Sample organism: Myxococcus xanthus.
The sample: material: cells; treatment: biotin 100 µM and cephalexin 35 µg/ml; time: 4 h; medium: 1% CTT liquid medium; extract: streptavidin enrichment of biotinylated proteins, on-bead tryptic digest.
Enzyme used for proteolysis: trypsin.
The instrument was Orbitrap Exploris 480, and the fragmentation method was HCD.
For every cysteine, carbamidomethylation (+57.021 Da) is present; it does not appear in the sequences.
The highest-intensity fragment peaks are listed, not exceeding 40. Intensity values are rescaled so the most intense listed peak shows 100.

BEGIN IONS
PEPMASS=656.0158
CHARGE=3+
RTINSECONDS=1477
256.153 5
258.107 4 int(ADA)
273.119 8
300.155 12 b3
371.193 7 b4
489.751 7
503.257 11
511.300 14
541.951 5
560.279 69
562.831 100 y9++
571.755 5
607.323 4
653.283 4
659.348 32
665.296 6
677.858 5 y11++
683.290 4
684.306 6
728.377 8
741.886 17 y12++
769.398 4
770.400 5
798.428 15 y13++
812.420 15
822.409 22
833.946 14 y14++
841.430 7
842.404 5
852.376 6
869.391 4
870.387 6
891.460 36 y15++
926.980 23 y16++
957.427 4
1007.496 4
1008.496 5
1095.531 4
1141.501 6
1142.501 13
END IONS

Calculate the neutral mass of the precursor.
The neutral mass is 1965.026 Da, from (m/z − 1.00728) × 3.

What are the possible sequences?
{"IADALQDDPRLNQVLER": 0.99}
Probably mixed in: NAHSATTWSGQYVGGAEAR, charge 3, m/z 654.97; its peaks: y5 at 503.257, y6 at 560.279, y7 at 659.348, y8 at 822.409, b8 at 869.391, y10 at 1007.496, b11 at 1141.501